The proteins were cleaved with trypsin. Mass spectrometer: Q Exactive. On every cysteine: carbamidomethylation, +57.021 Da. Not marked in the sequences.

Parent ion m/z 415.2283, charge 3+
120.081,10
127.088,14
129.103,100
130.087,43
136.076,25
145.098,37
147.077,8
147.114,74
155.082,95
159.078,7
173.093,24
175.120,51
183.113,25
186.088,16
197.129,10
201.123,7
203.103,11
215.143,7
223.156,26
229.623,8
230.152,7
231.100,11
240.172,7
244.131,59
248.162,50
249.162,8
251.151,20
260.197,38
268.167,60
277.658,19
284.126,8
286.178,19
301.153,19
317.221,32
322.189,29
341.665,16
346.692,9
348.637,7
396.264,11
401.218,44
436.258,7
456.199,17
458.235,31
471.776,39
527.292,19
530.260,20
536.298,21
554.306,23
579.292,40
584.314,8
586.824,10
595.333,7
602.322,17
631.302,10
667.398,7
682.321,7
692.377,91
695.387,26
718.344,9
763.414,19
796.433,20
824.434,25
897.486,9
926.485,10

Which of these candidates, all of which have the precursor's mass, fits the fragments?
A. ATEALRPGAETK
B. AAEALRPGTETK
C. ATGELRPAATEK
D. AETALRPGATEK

ATEALRPGAETK, listed as A.

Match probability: 0.99
Fragment matches:
129.103  y1-18
155.082  b2-18
147.114  y1
244.131  y5-18^2+
248.162  y2
130.087  y1-17
471.776  y9^2+
145.098  a2
173.093  b2
536.298  y10^2+
796.433  b8
527.292  y10-18^2+
602.322  y6
586.824  y11^2+
284.126  b3-18
584.314  y6-18
230.152  y2-18
436.258  y8^2+